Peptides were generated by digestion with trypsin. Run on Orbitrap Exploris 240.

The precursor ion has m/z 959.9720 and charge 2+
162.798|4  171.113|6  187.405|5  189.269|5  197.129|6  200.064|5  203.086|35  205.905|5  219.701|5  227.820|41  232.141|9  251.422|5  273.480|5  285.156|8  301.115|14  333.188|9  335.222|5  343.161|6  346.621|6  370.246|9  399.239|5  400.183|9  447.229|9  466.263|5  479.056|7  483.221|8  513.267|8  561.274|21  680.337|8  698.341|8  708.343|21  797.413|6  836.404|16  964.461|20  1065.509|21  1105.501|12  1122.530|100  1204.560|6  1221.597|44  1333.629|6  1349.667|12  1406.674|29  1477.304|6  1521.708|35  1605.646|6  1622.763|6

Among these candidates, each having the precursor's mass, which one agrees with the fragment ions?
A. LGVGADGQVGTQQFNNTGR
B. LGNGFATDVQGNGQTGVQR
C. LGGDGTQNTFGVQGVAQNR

LGVGADGQVGTQQFNNTGR, labeled A. b and y ion matches: 17 for A, 3 for B and 3 for C.

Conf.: 99%
Annotated peaks: 171.113 (b2) | 232.141 (y2) | 285.156 (GQV internal) | 301.115 (DGQ internal) | 333.188 (y3) | 343.161 (VGAD internal) | 400.183 (DGQV internal) | 447.229 (y4) | 513.267 (b6) | 561.274 (y5) | 680.337 (b8-H2O) | 698.341 (b8) | 708.343 (y6) | 797.413 (b9) | 836.404 (y7) | 964.461 (y8) | 1065.509 (y9) | 1105.501 (y10-NH3) | 1122.530 (y10) | 1221.597 (y11) | 1349.667 (y12) | 1406.674 (y13) | 1521.708 (y14)